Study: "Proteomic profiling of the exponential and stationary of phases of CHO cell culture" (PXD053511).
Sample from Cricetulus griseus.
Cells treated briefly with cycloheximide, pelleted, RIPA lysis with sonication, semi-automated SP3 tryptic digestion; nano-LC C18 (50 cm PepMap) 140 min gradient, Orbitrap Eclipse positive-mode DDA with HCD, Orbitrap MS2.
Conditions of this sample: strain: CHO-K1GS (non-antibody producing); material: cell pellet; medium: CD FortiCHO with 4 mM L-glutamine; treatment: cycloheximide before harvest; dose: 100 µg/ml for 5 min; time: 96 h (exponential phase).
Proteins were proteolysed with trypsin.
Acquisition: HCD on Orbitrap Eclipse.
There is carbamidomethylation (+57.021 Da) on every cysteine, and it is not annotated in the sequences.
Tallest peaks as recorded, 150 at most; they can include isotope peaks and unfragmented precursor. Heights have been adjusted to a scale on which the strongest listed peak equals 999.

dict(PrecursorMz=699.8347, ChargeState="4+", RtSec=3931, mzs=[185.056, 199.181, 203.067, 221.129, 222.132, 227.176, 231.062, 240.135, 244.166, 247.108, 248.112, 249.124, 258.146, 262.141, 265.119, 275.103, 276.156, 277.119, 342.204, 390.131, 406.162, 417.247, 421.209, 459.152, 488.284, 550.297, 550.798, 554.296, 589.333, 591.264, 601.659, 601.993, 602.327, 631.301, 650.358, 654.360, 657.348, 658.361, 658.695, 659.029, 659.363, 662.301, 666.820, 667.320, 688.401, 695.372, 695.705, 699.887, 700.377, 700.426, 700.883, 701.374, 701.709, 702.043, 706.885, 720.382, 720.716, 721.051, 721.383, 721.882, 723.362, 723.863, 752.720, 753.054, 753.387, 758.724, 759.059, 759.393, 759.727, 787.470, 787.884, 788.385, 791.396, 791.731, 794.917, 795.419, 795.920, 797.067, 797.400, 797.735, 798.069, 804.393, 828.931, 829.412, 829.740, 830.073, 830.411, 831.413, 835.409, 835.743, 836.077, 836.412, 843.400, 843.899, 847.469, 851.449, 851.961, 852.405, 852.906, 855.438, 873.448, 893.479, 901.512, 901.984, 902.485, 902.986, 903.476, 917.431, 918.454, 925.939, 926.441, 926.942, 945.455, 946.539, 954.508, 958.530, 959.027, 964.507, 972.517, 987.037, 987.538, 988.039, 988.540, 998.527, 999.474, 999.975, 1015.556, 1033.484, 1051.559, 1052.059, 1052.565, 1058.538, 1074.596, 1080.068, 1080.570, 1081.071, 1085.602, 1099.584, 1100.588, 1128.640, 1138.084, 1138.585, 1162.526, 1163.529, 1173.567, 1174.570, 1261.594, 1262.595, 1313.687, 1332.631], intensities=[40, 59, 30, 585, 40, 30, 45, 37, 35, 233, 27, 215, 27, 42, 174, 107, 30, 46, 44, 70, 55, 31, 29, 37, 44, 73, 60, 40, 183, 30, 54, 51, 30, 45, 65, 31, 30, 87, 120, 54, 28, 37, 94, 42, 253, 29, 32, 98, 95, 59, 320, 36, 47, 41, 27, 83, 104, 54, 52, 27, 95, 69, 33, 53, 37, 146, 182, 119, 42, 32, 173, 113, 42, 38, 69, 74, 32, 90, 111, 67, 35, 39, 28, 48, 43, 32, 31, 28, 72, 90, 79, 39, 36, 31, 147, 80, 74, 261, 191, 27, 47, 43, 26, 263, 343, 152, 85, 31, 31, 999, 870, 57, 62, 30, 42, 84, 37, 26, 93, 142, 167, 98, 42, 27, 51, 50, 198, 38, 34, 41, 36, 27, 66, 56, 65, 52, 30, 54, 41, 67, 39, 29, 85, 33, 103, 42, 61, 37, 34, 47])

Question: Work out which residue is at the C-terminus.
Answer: Lysine (K)

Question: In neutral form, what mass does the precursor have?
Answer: Taking the proton mass 1.00728 off the m/z and then multiplying by 4 gives 2795.310 Da.

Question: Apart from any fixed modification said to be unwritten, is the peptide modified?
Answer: Yep: deamidation on N5.

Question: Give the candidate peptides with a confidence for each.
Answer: EYDDN[Deamidated]GEGITLFRPSHLANKFEDK
Confidence in the match: high
Competing matches: none found

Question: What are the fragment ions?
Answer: y2 = 262.141; y8 = 964.507; y13++ = 794.917; y15++ = 901.984; y15+++ = 601.659; y16++ = 958.530; y17++ = 987.037; y17+++ = 658.361; y18++ = 1051.559; y19++ = 1080.068; y19+++ = 720.382; y20+++ = 758.724; y21+++ = 797.067; y22+++ = 835.409; y15-NH3++ = 893.479; b2-H2O = 275.103; b3-H2O = 390.131; a2 = 265.119; y15+++ iso1 = 601.993; y15+++ iso2 = 602.327; y17+++ iso1 = 658.695; y17+++ iso2 = 659.029; y17+++ iso3 = 659.363; y19+++ iso1 = 720.716; y19+++ iso2 = 721.051; y19+++ iso3 = 721.383; y20+++ iso1 = 759.059; y20+++ iso2 = 759.393; y20+++ iso3 = 759.727; y13++ iso1 = 795.419; y13++ iso2 = 795.920; y21+++ iso1 = 797.400; y21+++ iso2 = 797.735; y21+++ iso3 = 798.069; y22+++ iso1 = 835.743; y22+++ iso2 = 836.077; y22+++ iso3 = 836.412; y15++ iso1 = 902.485; y15++ iso2 = 902.986; y16++ iso1 = 959.027; y17++ iso1 = 987.538; y17++ iso2 = 988.039; y17++ iso3 = 988.540; y18++ iso1 = 1052.059; y18++ iso2 = 1052.565; y19++ iso1 = 1080.570; y19++ iso2 = 1081.071